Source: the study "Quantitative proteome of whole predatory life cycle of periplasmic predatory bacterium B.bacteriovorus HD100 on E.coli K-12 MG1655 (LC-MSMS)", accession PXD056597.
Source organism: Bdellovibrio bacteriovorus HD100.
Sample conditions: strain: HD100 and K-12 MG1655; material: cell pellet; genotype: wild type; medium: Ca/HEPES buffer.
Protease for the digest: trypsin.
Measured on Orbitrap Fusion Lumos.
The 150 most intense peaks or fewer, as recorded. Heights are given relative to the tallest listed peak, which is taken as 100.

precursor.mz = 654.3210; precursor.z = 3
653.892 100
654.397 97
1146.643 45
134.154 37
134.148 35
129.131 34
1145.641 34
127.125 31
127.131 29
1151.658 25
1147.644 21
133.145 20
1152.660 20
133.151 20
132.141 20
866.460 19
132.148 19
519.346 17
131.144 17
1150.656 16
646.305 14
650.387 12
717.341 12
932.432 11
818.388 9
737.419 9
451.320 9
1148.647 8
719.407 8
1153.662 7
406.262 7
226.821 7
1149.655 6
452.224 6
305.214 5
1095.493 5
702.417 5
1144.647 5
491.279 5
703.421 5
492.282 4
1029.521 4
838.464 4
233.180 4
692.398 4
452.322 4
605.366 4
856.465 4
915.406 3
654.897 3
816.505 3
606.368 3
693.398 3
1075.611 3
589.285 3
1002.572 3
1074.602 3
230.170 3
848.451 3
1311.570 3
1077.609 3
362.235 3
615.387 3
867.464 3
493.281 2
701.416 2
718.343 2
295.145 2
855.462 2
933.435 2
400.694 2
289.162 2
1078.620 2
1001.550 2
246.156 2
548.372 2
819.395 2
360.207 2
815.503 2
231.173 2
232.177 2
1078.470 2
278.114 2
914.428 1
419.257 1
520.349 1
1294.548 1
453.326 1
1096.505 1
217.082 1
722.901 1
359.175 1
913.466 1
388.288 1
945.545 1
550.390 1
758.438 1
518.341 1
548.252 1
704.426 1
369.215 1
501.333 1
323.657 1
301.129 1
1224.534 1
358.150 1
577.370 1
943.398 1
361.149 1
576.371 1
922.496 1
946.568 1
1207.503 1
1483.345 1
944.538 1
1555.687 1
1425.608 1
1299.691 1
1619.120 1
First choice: [TMTpro]-TLMSEYNTAGHYNR (confidence 99%)
Modifications: a TMTpro tag on the N-terminus
Formula: C78[13C]7H130N22[15N]2O27S
Monoisotopic mass: 1959.9434 Da
Backbone bonds with an ion: 12 of 13
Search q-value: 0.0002
Source protein: Soluble lytic murein transglycosylase (Bd2711, Q6MJQ8)
Protein's organism: Bdellovibrio bacteriovorus
Residues the ladder does not order: N13-R14
Assigned peaks: 134.15 [reporter ion] | 134.15 [reporter ion] | 129.13 [reporter ion] | 127.13 [reporter ion] | 127.13 [reporter ion] | 133.15 [reporter ion] | 133.15 [reporter ion] | 132.14 [reporter ion] | 866.46 [b5] | 132.15 [reporter ion] | 519.35 [b2] | 131.14 [reporter ion] | 646.31 [y5] | 650.39 [b3] | 717.34 [y6] | 932.43 [y8] | 818.39 [y7] | 737.42 [b4] | 719.41 [b4-H2O] | 406.26 [b1] | 452.22 [y3] | 305.21 [tag ion] | 1095.49 [y9] | 1029.52 [b6] | 838.46 [a5] | 915.41 [y8-NH3] | 589.29 [y4] | 848.45 [b5-H2O] | 1311.57 [y11] | 867.46 [b5 M+1] | 718.34 [y6 M+1] | 295.15 [y4^2] | 933.44 [y8 M+1] | 400.69 [y7-H2O^2] | 289.16 [y2] | 819.40 [y7 M+1] | 1078.47 [y9-NH3] | 278.11 [int(YN)] | 914.43 [y8-H2O] | 520.35 [b2 M+1] | 1294.55 [y11-NH3] | 1096.51 [y9 M+1] | 217.08 [int(SE)] | 359.18 [y6^2] | 548.25 [y9^2] | 501.33 [b2-H2O] | 323.66 [y5^2] | 301.13 [int(HY)] | 1224.53 [y10] | 358.15 [int(GHY)] | 1207.50 [y10-NH3] | 1555.69 [y13]